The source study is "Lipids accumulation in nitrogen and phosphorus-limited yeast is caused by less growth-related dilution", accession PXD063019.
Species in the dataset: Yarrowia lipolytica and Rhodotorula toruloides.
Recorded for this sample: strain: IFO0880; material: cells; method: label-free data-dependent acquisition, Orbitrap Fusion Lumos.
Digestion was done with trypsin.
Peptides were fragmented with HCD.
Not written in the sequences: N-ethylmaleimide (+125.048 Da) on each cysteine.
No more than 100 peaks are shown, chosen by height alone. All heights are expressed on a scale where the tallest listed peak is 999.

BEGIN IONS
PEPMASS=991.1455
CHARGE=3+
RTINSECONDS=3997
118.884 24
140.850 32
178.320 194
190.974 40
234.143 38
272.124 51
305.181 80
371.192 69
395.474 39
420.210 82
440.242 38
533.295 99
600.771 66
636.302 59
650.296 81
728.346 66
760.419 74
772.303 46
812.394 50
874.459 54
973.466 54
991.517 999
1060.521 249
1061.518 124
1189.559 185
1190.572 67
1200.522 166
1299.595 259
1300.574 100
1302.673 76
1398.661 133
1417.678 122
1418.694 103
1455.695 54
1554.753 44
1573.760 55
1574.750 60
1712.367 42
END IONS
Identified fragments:
- y2 +SK, 234.143
- y3 +A, 305.181
- y4 +D, 420.210
- y5 +L, 533.295
- y8 +GGI, 760.419
- y9 +N, 874.459
- y11 +GE, 1060.521
- y12 +E, 1189.559
- y13 +I, 1302.673
- y14 +D, 1417.678
- y16 +GV, 1573.760
- b7, 812.394
- b11, 1200.522
- b11²⁺, 600.771
- b12 +V, 1299.595
- b12²⁺, 650.296
- b13 +V, 1398.661
- b14 +G, 1455.695
- b14²⁺, 728.346
- b15 +V, 1554.753
- internal-DGV, 272.124
- internal-DGVV, 371.192
- y11 iso1, 1061.518
- y12 iso1, 1190.572
- y16 iso1, 1574.750
Likeliest peptide: LYAAHQQTDDGVVGVDIEGENGGILDASK (prob. 99%)
Elemental formula: C126H199N35O48
Mass error: -2.0 ppm
Explained intensity: 58%
Bond coverage: 15 of 28
Residues whose order the peaks leave open: L1-Q7, T8-G11, G19-E20, G22-I24, S28-K29